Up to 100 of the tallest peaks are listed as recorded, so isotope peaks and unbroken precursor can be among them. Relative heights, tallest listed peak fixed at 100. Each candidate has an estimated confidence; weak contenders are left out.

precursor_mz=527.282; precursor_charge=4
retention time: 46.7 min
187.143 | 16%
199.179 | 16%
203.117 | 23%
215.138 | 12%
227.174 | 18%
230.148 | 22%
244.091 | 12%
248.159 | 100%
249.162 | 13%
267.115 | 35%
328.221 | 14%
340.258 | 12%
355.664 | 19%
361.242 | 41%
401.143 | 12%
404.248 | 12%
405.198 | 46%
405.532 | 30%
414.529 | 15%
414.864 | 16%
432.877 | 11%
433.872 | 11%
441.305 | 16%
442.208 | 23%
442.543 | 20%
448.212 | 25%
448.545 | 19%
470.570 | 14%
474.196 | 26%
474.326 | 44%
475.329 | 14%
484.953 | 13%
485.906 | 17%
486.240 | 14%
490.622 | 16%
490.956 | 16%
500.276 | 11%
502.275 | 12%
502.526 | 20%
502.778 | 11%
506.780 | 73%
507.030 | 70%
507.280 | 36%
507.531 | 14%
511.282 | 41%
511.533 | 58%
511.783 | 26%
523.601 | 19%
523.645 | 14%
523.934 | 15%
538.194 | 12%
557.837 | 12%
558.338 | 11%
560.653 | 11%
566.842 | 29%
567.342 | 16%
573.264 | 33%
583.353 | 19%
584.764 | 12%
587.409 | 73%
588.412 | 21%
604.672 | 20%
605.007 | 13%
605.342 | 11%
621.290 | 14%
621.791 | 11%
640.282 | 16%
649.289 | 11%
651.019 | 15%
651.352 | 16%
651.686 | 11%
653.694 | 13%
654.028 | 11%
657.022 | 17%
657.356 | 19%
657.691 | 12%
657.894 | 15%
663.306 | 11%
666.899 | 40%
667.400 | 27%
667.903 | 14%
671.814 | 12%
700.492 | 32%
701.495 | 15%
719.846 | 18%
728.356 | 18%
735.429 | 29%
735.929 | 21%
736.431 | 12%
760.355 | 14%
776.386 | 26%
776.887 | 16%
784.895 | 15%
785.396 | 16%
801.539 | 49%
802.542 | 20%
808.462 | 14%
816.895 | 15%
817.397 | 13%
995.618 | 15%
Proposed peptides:
* M(ox)FNEVHSIHGHTLLLITK - 0.99
Explained intensity: 53%
Bond coverage: 14 of 17
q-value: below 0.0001
Measured neutral mass: 2105.099 Da
Residues whose order the peaks leave open: N3-E4, S7-I8, T17-K18
Peak annotations:
248.159: y2 +TK
361.242: y3 +I
474.326: y4 +L
587.409: y5 +L
700.492: y6 +L
801.539: y7 +T
995.618: y9 +GH
566.842: y10(2+) +H
666.899: y12(2+) +SI
735.429: y13(2+) +H
490.622: y13(3+)
523.645: y14(3+) +V
604.672: y16(3+) +NE
653.694: y17(3+) +F
538.194: b4
584.764: b10(2+)
760.355: b13(2+) +HTL
816.895: b14(2+) +L
230.148: y2-H2O
557.837: y10-H2O(2+)
657.894: y12-H2O(2+)
474.196: b4-CH4SO
573.264: b5-CH4SO
267.115: a2
511.282: parent-CH4SO(4+)
328.221: int. TLL
340.258: int. LLL
441.305: int. TLLL
249.162: y2+i
475.329: y4+i
490.956: y13(3+)+i
511.533: parent-CH4SO(4+)+i
511.783: parent-CH4SO(4+)+2i
558.338: y10-H2O(2+)+i
567.342: y10(2+)+i
588.412: y5+i
605.007: y16(3+)+i
605.342: y16(3+)+2i
654.028: y17(3+)+i
667.400: y12(2+)+i
667.903: y12(2+)+2i
701.495: y6+i
735.929: y13(2+)+i
736.431: y13(2+)+2i
802.542: y7+i
817.397: b14(2+)+i

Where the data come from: Proteins were subjected to digestion with trypsin. Instrument = Orbitrap Fusion Lumos; fragmentation = HCD.